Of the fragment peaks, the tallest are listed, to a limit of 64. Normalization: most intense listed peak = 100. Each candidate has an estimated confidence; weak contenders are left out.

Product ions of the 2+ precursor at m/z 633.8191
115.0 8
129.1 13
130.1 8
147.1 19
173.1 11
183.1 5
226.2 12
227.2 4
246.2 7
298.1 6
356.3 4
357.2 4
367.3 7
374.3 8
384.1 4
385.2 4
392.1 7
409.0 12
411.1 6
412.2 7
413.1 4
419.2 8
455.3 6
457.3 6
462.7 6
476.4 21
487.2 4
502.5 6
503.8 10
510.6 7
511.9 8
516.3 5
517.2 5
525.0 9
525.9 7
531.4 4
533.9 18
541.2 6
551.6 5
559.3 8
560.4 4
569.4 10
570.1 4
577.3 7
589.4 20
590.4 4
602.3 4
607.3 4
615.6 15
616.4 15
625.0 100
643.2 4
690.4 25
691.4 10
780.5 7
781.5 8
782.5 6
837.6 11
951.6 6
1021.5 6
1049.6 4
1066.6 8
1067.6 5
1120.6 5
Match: EADNFTSKQVK
Confidence: confident, 99%
Lower-ranked matches: none in contention
Modified residues: none; Monoisotopic mass: 1265.6252 Da; Mass error: -1.2 ppm; Species: Ruminiclostridium cellulolyticum; Residues the ladder does not order: none
Explained peaks: 147.1 [y1], 246.2 [y2], 374.3 [y3], 502.5 [y4], 589.4 [y5], 690.4 [y6], 837.6 [y7], 951.6 [y8], 476.4 [y8++], 1066.6 [y9], 533.9 [y9++], 569.4 [y10++], 577.3 [b5], 1021.5 [b9], 129.1 [y1-H2O], 356.3 [y3-H2O], 357.2 [y3-NH3], 1049.6 [y9-NH3], 525.0 [y9-H2O++], 183.1 [b2-H2O], 298.1 [b3-H2O], 412.2 [b4-H2O], 559.3 [b5-H2O], 173.1 [a2], 625.0 [prec-H2O++], 590.4 [y5 isotope], 691.4 [y6 isotope], 1067.6 [y9 isotope]

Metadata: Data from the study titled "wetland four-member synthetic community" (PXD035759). Recorded for this sample: organism: Ruminiclostridium cellulolyticum + Desulfovibrio vulgaris + Methanospirillum hungatei + Methanosaeta concilii; strain: H10 + Hildenborough + JF-1 + GP6; material: cells (quad-culture cell pellet); medium: modified VM medium with 10 g/L cellulose. The protease used was trypsin. Setup: LTQ Orbitrap Elite, HCD. The fragment scans are low resolution (about ±0.5 m/z).